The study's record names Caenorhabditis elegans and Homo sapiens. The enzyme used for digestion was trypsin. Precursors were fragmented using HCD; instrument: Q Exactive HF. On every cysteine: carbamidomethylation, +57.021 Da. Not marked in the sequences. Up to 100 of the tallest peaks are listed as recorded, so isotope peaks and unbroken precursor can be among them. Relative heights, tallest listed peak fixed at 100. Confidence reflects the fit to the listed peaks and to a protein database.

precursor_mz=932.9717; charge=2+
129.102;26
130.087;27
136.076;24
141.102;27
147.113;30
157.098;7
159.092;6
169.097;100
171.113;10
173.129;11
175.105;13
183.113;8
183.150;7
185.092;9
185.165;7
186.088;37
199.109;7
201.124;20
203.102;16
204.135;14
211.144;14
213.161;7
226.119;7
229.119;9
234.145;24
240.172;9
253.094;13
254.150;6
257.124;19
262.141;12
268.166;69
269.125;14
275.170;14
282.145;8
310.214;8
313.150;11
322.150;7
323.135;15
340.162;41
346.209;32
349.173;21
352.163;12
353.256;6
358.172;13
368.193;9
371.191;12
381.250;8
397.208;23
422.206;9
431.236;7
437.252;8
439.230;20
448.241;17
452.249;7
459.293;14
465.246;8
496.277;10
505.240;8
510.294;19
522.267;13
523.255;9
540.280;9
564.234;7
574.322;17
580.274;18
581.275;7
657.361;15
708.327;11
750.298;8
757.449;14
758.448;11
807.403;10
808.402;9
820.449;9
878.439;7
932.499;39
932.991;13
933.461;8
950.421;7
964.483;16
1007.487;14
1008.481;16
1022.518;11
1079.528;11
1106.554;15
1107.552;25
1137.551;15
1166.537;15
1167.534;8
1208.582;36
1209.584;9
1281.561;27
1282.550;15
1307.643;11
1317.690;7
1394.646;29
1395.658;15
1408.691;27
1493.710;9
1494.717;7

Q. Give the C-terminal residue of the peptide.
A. The residue is lysine (K).

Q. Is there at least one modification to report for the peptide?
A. No reportable modification.

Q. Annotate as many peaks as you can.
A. y1 (147.113), y2 (204.135), y3 (275.170), y4 (346.209), y5 (459.293), y6 (574.322), y8 (820.449), y10 (1022.518), y11 (1137.551), y12 (1208.582), y13 (1307.643), y14 (1408.691), b2 (186.088), b3 (257.124), b4 (358.172), b7 (657.361), y1-H2O (129.102), y1-NH3 (130.087), b4-H2O (340.162), b5-H2O (439.230), b6-H2O (540.280), internal-DIAA (371.191), y12 M+1 (1209.584)

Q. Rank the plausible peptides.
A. ANATVTVADSDFVDIAAGK (99%)

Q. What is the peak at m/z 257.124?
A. Ion: b3. m/z: 257.124. Corresponds to the first 3 residues (ANA), charge 1+.

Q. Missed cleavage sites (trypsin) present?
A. The peptide contains none.